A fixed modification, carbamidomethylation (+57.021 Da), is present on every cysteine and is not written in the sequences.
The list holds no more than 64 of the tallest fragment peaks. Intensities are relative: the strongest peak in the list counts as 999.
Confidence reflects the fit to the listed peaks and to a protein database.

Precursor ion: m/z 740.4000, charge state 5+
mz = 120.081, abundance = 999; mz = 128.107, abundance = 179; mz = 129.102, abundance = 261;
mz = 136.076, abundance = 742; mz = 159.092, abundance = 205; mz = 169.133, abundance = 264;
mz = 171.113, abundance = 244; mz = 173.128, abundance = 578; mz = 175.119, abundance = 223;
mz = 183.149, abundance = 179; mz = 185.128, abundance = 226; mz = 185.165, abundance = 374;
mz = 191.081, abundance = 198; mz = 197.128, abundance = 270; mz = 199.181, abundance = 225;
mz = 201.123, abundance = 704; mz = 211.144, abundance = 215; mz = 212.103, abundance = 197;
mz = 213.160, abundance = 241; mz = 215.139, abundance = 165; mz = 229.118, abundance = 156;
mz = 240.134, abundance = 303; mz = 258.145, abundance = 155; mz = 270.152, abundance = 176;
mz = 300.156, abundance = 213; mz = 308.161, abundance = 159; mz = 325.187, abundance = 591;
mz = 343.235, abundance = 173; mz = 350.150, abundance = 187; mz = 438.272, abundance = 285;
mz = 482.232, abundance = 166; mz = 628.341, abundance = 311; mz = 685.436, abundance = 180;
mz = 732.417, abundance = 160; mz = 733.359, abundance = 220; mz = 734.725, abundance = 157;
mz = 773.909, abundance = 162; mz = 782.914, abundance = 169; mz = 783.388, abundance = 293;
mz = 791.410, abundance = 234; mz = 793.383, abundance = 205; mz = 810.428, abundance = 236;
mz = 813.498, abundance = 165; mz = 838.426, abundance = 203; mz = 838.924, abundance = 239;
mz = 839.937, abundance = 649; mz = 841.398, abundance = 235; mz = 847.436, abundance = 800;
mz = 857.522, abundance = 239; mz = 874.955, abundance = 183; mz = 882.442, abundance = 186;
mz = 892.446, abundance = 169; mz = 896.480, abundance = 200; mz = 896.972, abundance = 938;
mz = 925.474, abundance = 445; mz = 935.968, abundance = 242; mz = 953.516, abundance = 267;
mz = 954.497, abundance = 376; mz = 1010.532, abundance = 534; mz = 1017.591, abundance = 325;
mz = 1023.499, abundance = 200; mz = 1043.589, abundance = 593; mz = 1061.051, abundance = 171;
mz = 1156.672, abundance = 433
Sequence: GVPLYRHIADLAGNSEVILPVPAFNVINGGSHAGNK via the M+1 peak (prob. 0.60)
Peak assignments: 120.08 = F immonium; 896.97 = b17++; 847.44 = b16++; 136.08 = Y immonium; 839.94 = y17++; 953.52 = b18++; 129.10 = a2; 838.92 = b16-NH3++; 841.40 = y9; 791.41 = y16++; 733.36 = y15-NH3++; 300.16 = internal-IAD; 838.43 = b16-H2O++; 896.48 = y18++; 782.91 = b15++; 773.91 = b15-H2O++

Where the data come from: Biological source: Homo sapiens. Sample details: material: cells. The protease here was trypsin. Dissociation method: HCD.